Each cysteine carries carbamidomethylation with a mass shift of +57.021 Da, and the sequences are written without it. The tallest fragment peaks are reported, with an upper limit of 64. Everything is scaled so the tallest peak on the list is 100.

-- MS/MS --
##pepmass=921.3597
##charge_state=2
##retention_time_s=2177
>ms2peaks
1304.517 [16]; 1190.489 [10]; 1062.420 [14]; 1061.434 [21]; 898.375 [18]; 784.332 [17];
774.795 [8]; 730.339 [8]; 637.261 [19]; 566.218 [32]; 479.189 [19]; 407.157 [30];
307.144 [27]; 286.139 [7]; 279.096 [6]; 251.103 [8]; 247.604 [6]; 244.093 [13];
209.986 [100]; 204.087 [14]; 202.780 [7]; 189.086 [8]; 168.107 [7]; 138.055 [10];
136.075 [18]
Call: YDQMNEYNFASGDCK (very high)
Elemental formula: C77H108N20O29S2
Calculated monoisotopic mass: 1840.7032 Da
Mass error: +0.9 ppm
Intensity explained: 57%
Backbone bonds with an ion: 11 of 14
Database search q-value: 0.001
Protein match: FZ domain-containing protein (DDB_G0286953, Q54L19)
Residues: 83-97
Measured neutral mass: 1840.705 Da
Order not shown by the fragments: Y1-D2, G12-D13, C14-K15
Interpreted peaks: 566.218 y5; 407.157 b3; 307.144 y2; 1061.434 y9; 479.189 y4; 637.261 y6; 136.075 Imm-Y; 898.375 y8; 784.332 y7; 1304.517 y11; 244.093 internal DQ; 1190.489 y10; 251.103 a2; 279.096 b2

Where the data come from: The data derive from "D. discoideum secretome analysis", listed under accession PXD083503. Sample: Dictyostelium discoideum. Sample details: material: culture supernatant (secretome); treatment: starvation; time: 6 h; medium: phosphate buffer-sorbitol with 100 µM CaCl2. The enzyme used for digestion was trypsin. Mass spectrometer used: Q Exactive.